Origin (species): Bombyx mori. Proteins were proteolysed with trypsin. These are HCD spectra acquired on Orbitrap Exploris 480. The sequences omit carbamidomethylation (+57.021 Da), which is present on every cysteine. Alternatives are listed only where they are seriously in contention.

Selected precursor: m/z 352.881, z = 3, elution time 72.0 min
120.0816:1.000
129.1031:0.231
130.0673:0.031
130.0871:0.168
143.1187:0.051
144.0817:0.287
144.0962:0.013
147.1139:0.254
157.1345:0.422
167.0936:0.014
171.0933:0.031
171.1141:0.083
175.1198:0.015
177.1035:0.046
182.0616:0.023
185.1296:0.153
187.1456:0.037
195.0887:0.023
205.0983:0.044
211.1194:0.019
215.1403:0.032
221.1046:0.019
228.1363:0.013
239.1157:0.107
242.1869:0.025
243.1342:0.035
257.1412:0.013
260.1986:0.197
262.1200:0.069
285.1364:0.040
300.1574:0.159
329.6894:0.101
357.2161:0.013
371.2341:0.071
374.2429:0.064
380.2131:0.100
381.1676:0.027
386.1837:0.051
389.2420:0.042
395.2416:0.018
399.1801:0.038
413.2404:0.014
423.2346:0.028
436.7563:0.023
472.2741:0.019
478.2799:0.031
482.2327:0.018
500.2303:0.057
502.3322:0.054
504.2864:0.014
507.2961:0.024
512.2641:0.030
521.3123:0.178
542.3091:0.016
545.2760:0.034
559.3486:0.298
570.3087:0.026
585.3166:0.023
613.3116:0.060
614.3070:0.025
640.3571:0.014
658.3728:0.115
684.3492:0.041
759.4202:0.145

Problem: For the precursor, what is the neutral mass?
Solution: Result 1055.621 Da; calc: (m/z − 1.00728) × 3.

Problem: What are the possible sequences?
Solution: IALTHFNLK (99%)

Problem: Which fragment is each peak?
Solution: 120.0816 -> imm(F) | 129.1031 -> y1-H2O | 130.0871 -> y1-NH3 | 147.1139 -> y1 | 157.1345 -> a2 | 185.1296 -> b2 | 187.1456 -> internal LT-CO | 211.1194 -> internal TH-CO | 215.1403 -> internal LT | 221.1046 -> internal TH-H2O | 228.1363 -> internal NL | 239.1157 -> internal TH | 242.1869 -> y2-H2O | 257.1412 -> internal HF-CO | 260.1986 -> y2 | 262.1200 -> internal FN | 285.1364 -> internal HF | 329.6894 -> y5(2+) | 357.2161 -> y3-NH3 | 374.2429 -> y3 | 380.2131 -> y6(2+) | 386.1837 -> internal THF | 399.1801 -> internal HFN | 423.2346 -> internal ALTH | 436.7563 -> y7(2+) | 472.2741 -> y8(2+) | 500.2303 -> internal THFN | 504.2864 -> y4-NH3 | 512.2641 -> internal HFNL | 521.3123 -> y4 | 658.3728 -> y5 | 759.4202 -> y6

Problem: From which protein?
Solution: Vitellogenin (VG, Q27309), residues 1130 to 1138 (not unique: other genes encoding it, 1).

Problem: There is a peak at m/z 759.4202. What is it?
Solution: That's y6 at m/z 759.4202, in other words the last 6 residues (THFNLK), charge 1+.